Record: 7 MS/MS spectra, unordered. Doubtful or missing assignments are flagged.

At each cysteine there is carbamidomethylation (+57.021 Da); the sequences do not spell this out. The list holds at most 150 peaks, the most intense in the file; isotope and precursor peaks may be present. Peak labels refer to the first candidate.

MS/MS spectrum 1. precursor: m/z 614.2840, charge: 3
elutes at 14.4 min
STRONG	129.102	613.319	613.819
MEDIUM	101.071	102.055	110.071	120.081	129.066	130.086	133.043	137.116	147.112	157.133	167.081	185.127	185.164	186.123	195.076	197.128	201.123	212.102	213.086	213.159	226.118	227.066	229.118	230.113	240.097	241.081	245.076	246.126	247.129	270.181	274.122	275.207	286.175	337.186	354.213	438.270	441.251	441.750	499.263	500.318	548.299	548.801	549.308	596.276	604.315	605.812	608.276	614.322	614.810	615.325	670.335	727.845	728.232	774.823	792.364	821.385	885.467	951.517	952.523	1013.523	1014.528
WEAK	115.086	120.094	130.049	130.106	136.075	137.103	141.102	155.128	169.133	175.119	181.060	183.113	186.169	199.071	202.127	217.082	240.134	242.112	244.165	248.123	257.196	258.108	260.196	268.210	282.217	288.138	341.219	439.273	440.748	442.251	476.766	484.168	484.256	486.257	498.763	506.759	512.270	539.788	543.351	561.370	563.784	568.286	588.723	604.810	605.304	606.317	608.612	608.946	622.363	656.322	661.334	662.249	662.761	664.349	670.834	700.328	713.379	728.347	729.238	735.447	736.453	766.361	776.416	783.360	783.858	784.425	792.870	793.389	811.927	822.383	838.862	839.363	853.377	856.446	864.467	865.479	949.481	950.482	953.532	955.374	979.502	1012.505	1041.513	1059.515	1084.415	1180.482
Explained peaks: y1 = 147.112; y2 = 275.207; y4 = 500.318; y8++ = 548.299; y9++ = 605.812; y10++ = 670.335; y11++ = 727.845; y12++ = 792.364; b2 = 258.108; y1-H2O = 129.102; y1-NH3 = 130.086; y2-H2O = 257.196; y8-NH3++ = 539.788; y10-H2O++ = 661.334; y12-H2O++ = 783.360; b2-H2O = 240.097; b2-NH3 = 241.081; b4-H2O = 484.168; b6-H2O = 728.232; b9-H2O++ = 588.723; b10-H2O++ = 662.249; b12-H2O++ = 774.823; b13-H2O++ = 838.862; b13-NH3++ = 839.363; a1 = 101.071; a2 = 230.113; prec-H2O+++ = 608.276; PQK internal = 354.213; Imm-E = 102.055; Imm-F = 120.081; Imm-Y = 136.075; y1-H2O M+1 = 130.106; y8++ M+1 = 548.801; y9++ M+1 = 606.317; prec-H2O+++ M+1 = 608.612; prec-H2O+++ M+2 = 608.946; y10++ M+1 = 670.834; y11++ M+1 = 728.347; b6-H2O M+1 = 729.238; y12-H2O++ M+1 = 783.858; y12++ M+1 = 792.870
Top candidate: QEEDEDYREFPQKK 0.99
Intensity explained: 32%
Organism: Homo sapiens

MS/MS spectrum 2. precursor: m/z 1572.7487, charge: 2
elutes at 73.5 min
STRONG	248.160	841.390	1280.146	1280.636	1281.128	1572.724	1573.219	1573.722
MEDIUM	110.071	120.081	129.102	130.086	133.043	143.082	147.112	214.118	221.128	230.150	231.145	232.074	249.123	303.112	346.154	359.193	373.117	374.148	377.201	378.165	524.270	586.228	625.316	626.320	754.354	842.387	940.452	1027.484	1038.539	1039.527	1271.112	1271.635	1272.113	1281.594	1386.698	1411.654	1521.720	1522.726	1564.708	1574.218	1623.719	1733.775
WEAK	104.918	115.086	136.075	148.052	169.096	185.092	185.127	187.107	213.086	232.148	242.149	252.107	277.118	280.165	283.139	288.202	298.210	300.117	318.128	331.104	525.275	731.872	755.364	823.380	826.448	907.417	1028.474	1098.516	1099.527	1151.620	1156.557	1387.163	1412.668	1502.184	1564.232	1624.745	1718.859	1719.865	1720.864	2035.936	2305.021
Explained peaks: y1 = 147.112; y2 = 248.160; y3 = 377.201; y4 = 524.270; y5 = 625.316; y6 = 754.354; y7 = 841.390; y8 = 940.452; y9 = 1027.484; y10 = 1098.516; y13 = 1521.720; y22++ = 1280.146; b2 = 143.082; b3 = 214.118; b4 = 374.148; b6 = 586.228; b13 = 1411.654; y1-H2O = 129.102; y1-NH3 = 130.086; y2-H2O = 230.150; y3-H2O = 359.193; y7-H2O = 823.380; y22-H2O++ = 1271.112; y22-NH3++ = 1271.635; a2 = 115.086; a4 = 346.154; prec-NH3++ = 1564.232; SV-H2O internal = 169.096; PS internal = 185.092; SV internal = 187.107; PD internal = 213.086; TF-CO internal = 221.128; AC internal = 232.074; TF internal = 249.123; FE internal = 277.118; DPS internal = 300.117; AAC internal = 303.112; SET internal = 318.128; CPD internal = 373.117; ETF internal = 378.165; Imm-F = 120.081; Imm-C(cam) = 133.043; Imm-Y = 136.075; y4 M+1 = 525.275; y5 M+1 = 626.320; y6 M+1 = 755.364; y7 M+1 = 842.387; y10 M+1 = 1099.527; y22++ M+1 = 1280.636; y22++ M+2 = 1281.128; b13 M+1 = 1412.668; y13 M+1 = 1522.726
Top candidate: AAACPDPSLSVWRPDIYFASVSETFETK 0.99
Intensity explained: 64%
Organism: Homo sapiens

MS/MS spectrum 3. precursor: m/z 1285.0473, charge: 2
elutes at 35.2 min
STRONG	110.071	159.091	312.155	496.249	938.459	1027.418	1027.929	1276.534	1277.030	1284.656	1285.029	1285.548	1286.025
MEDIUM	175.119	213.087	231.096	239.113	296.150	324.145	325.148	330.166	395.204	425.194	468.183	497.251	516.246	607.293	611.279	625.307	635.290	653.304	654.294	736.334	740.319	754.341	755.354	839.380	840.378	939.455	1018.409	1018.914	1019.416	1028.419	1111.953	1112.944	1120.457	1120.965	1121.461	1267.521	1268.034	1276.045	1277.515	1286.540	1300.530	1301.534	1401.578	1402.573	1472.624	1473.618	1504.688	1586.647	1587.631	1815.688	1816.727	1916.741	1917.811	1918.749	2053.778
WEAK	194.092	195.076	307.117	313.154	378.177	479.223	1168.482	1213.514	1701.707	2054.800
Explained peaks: y1 = 175.119; y3 = 395.204; y4 = 496.249; y5 = 611.279; y6 = 740.319; y7 = 839.380; y8 = 938.459; y10 = 1213.514; y11 = 1300.530; y12 = 1401.578; y13 = 1472.624; y14 = 1586.647; y15 = 1701.707; y18++ = 1027.418; y19++ = 1120.457; b2 = 231.096; b3 = 330.166; b4 = 516.246; b5 = 653.304; b6 = 754.341; b10 = 1168.482; b11++ = 635.290; y3-NH3 = 378.177; y4-NH3 = 479.223; y18-H2O++ = 1018.409; y19-NH3++ = 1111.953; b2-H2O = 213.087; b3-H2O = 312.155; b6-H2O = 736.334; a5 = 625.307; prec-H2O++ = 1276.045; prec-NH3++ = 1276.534; HT internal = 239.113; WH-CO internal = 296.150; WH internal = 324.145; WHT internal = 425.194; HTND internal = 468.183; Imm-H = 110.071; Imm-W = 159.091; WH internal M+1 = 325.148; y4 M+1 = 497.251; y7 M+1 = 840.378; y8 M+1 = 939.455; y18-H2O++ M+1 = 1018.914; y18-H2O++ M+2 = 1019.416; y19++ M+1 = 1120.965; y19++ M+2 = 1121.461; prec-NH3++ M+1 = 1277.030; y11 M+1 = 1301.534; y12 M+1 = 1402.573; y13 M+1 = 1473.618
Top candidate: ETVWHTNDNATSCDVVEDTGYR 0.99
Intensity explained: 67%
Organism: Homo sapiens

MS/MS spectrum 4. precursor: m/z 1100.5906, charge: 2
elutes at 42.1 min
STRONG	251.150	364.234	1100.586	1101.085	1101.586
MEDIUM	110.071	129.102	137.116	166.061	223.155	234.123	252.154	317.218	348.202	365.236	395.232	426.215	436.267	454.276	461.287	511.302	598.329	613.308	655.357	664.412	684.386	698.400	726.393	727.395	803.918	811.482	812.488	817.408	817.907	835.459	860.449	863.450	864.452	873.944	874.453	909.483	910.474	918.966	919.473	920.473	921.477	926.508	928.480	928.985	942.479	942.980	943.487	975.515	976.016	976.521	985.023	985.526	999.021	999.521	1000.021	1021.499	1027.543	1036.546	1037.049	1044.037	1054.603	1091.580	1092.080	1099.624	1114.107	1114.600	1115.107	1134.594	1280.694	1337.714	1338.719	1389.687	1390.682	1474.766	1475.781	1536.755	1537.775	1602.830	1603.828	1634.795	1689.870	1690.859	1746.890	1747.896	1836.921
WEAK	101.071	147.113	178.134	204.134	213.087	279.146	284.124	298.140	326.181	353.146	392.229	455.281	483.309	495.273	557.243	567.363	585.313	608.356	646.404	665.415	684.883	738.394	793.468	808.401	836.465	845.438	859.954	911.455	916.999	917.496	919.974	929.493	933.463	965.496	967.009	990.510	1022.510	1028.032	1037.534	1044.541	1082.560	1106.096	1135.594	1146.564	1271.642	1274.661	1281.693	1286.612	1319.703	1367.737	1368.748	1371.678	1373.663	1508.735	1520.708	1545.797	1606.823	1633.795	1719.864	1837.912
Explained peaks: y1 = 147.113; y2 = 204.134; y3 = 317.218; y4 = 454.276; y5 = 567.363; y6 = 664.412; y7 = 811.482; y8 = 926.508; y9 = 1054.603; y11 = 1280.694; y12 = 1337.714; y13 = 1474.766; y15 = 1602.830; y16 = 1689.870; y16++ = 845.438; y17 = 1836.921; y17++ = 918.966; y18++ = 975.515; y19++ = 1044.037; b2 = 251.150; b3 = 364.234; b4 = 511.302; b5 = 598.329; b6 = 655.357; b7 = 726.393; b8 = 863.450; b9 = 920.473; b11 = 1146.564; b12 = 1274.661; b13 = 1389.687; b14 = 1536.755; b15 = 1633.795; b15++ = 817.408; b16 = 1746.890; b16++ = 873.944; b17++ = 942.479; b18++ = 999.021; b19++ = 1027.543; y1-H2O = 129.102; y4-H2O = 436.267; y8-NH3 = 909.483; y12-H2O = 1319.703; y18-NH3++ = 967.009; b10-H2O = 999.521; b13-H2O = 1371.678; b15-H2O++ = 808.401; b18-NH3++ = 990.510; a2 = 223.155; a4 = 483.309; a7 = 698.400; a8 = 835.459; prec-H2O++ = 1091.580; prec-NH3++ = 1092.080; prec++ = 1100.586; GPE internal = 284.124; PLH internal = 348.202; PLHL internal = 461.287; FPLH internal = 495.273; Imm-H = 110.071; b2 M+1 = 252.154; b3 M+1 = 365.236; y4 M+1 = 455.281; y6 M+1 = 665.415; b7 M+1 = 727.395; y7 M+1 = 812.488; b15++ M+1 = 817.907; a8 M+1 = 836.465; b8 M+1 = 864.452; b16++ M+1 = 874.453; y17++ M+1 = 919.473; y17++ M+2 = 919.974; b9 M+1 = 921.477; b17++ M+1 = 942.980; b17++ M+2 = 943.487; y18++ M+1 = 976.016; y18++ M+2 = 976.521; y19++ M+1 = 1044.541; prec++ M+1 = 1101.085; prec++ M+2 = 1101.586; y11 M+1 = 1281.693; y12 M+1 = 1338.719; b13 M+1 = 1390.682; y13 M+1 = 1475.781; y15 M+1 = 1603.828; b15 M+1 = 1634.795; y16 M+1 = 1690.859; b16 M+1 = 1747.896; y17 M+1 = 1837.912
Top candidate: LHIFSGAHGPEKDFPLHLGK 0.99
Intensity explained: 77%
Organism: Homo sapiens

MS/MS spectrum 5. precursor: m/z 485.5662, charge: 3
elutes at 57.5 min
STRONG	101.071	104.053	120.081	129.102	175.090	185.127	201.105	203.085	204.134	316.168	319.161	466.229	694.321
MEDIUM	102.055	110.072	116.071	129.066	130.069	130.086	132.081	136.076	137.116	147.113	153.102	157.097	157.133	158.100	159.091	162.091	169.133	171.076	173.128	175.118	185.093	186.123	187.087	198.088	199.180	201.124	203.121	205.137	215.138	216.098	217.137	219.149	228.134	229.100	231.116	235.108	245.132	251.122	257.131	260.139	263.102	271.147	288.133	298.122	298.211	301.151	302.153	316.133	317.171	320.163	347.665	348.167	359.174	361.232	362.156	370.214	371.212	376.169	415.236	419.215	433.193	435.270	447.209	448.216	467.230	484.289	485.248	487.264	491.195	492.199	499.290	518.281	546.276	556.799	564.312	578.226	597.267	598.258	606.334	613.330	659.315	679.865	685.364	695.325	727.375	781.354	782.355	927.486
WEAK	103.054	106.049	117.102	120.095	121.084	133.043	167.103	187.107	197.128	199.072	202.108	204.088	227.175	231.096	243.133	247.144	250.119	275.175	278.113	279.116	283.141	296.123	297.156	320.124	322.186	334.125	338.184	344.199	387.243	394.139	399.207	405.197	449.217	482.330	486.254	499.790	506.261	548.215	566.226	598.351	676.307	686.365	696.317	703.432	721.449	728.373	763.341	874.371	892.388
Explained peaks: y1 = 147.113; y2 = 204.134; y3 = 319.161; y4 = 466.229; y5 = 597.267; y6 = 694.321; y6++ = 347.665; y7 = 781.354; b2 = 203.085; b3 = 316.168; b4 = 447.209; b5 = 546.276; y1-H2O = 129.102; y1-NH3 = 130.086; y2-H2O = 186.123; y2-NH3 = 187.107; y3-H2O = 301.151; y4-H2O = 448.216; y6-H2O = 676.307; y7-H2O = 763.341; y8-NH3 = 892.388; a2 = 175.090; a4 = 419.215; a5 = 518.281; SP-CO internal = 157.097; AI-CO internal = 157.133; SP internal = 185.093; AI internal = 185.127; QS-H2O internal = 198.088; PM-CO internal = 201.105; MV-CO internal = 203.121; QS internal = 216.098; IM-CO internal = 217.137; VQ internal = 228.134; PM internal = 229.100; MV internal = 231.116; FD-CO internal = 235.108; IM internal = 245.132; MF-CO internal = 251.122; FD internal = 263.102; MF internal = 279.116; SPM-H2O internal = 298.122; SPM internal = 316.133; FDG internal = 320.124; IMV internal = 344.199; MVQ internal = 359.174; PMF internal = 376.169; AIMV internal = 415.236; PMFD internal = 491.195; PMFDG internal = 548.215; Imm-Q = 101.071; Imm-M = 104.053; Imm-F = 120.081; Imm-F M+1 = 121.084; PM-CO internal M+1 = 202.108; b2 M+1 = 204.088; y2 M+1 = 205.137; b3 M+1 = 317.171; y3 M+1 = 320.163; y6++ M+1 = 348.167; y4-H2O M+1 = 449.217; y4 M+1 = 467.230; PMFD internal M+1 = 492.199; y6 M+1 = 695.325; y7 M+1 = 782.355
Top candidate: MAIMVQSPMFDGK 0.99
Intensity explained: 68%
Organism: Homo sapiens

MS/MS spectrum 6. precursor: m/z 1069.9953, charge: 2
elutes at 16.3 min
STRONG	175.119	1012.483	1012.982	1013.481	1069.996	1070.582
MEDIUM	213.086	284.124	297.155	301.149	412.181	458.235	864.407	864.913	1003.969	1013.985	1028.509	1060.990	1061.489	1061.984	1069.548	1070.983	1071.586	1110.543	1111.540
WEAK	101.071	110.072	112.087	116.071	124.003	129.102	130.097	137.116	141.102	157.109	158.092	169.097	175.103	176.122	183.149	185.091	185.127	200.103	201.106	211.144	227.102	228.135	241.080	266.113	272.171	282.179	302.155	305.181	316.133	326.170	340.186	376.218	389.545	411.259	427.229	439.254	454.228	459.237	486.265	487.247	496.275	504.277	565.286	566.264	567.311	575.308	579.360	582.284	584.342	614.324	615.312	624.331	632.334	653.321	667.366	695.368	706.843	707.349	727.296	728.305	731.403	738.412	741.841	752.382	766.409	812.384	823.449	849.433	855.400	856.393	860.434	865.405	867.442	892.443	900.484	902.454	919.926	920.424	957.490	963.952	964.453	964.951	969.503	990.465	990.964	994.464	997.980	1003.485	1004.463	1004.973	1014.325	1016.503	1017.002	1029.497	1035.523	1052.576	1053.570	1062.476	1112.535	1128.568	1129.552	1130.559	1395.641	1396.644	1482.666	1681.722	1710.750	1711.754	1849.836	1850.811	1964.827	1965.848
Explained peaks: y1 = 175.119; y4 = 458.235; y9 = 957.490; y11 = 1129.552; y11++ = 565.286; y14++ = 706.843; y17++ = 864.407; y19++ = 963.952; y20++ = 1012.483; b2 = 213.086; b3 = 284.124; b4 = 412.181; b7 = 727.296; b19 = 1849.836; y1-H2O = 157.109; y1-NH3 = 158.092; y6-H2O = 667.366; y14-NH3 = 1395.641; y15-NH3++ = 741.841; y17-H2O++ = 855.400; y18-NH3++ = 919.926; y20-H2O++ = 1003.485; y20-NH3++ = 1003.969; b3-H2O = 266.113; a2 = 185.091; prec-H2O++ = 1060.990; prec++ = 1069.996; PA-CO internal = 141.102; PA internal = 169.097; AQ internal = 200.103; PAQ internal = 297.155; ATQ internal = 301.149; PMS internal = 316.133; Imm-Q = 101.071; Imm-R-NH3 = 112.087; y1 M+1 = 176.122; ATQ internal M+1 = 302.155; y4 M+1 = 459.237; y14++ M+1 = 707.349; b7 M+1 = 728.305; y17++ M+1 = 864.913; y18-NH3++ M+1 = 920.424; y19++ M+1 = 964.453; y19++ M+2 = 964.951; y20-NH3++ M+1 = 1004.463; y20-NH3++ M+2 = 1004.973; y20++ M+1 = 1012.982; y20++ M+2 = 1013.481; y20++ M+3 = 1013.985; prec-H2O++ M+1 = 1061.489; prec-H2O++ M+2 = 1061.984; prec-H2O++ M+3 = 1062.476; y11 M+1 = 1130.559; y14-NH3 M+1 = 1396.644
Top candidate: DPAQPMSPGEATQSGARPADR 0.99
Intensity explained: 63%
Organism: Homo sapiens

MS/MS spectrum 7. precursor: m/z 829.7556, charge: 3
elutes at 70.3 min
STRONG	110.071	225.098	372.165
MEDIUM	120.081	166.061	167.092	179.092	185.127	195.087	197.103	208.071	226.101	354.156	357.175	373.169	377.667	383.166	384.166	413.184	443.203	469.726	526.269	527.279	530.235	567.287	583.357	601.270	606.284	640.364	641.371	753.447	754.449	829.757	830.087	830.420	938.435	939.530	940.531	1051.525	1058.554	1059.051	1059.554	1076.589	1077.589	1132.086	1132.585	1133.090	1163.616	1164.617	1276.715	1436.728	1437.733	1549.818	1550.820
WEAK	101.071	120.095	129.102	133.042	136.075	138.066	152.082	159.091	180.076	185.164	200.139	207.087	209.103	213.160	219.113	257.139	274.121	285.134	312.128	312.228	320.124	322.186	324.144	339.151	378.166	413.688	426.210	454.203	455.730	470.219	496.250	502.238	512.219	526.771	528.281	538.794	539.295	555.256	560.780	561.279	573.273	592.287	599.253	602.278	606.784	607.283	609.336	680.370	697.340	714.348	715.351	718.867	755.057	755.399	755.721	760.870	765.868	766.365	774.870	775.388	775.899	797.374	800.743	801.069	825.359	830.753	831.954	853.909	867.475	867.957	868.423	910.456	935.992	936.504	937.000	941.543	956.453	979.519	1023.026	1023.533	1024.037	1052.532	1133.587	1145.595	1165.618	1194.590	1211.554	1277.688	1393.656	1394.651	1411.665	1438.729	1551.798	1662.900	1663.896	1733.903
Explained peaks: y13 = 1436.728; y13++ = 718.867; y14 = 1549.818; y15 = 1662.900; y15++ = 831.954; y16++ = 867.475; b2 = 285.134; b6++ = 377.667; b7 = 825.359; b7++ = 413.184; b8 = 938.435; b8++ = 469.726; b9 = 1051.525; b9++ = 526.269; y1-H2O = 129.102; y11-NH3++ = 609.336; b5-H2O++ = 320.124; b10-H2O++ = 560.780; a2 = 257.139; prec+++ = 829.757; VLV internal = 312.228; Imm-H = 110.071; Imm-F = 120.081; Imm-W = 159.091; b6++ M+1 = 378.166; b7++ M+1 = 413.688; b9++ M+1 = 526.771; b10-H2O++ M+1 = 561.279; prec+++ M+1 = 830.087; prec+++ M+2 = 830.420; prec+++ M+3 = 830.753; b9 M+1 = 1052.532; y13 M+1 = 1437.733; y13 M+2 = 1438.729; y14 M+1 = 1550.820; y15 M+1 = 1663.896
Top candidate: HFEENPAIISDLTGTSMWVLVK 0.60

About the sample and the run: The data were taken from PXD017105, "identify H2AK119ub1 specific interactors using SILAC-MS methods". Sample species: Homo sapiens. Sample details: strain: HEK293T; material: nuclear extract pull-down; extract: mononucleosome pull-down, in-gel digest; bait: H2AK119ub1 mononucleosome and unmodified H2A mononucleosome mixed. The peptides result from digestion with trypsin. Instrument: Q Exactive (fragmentation by HCD).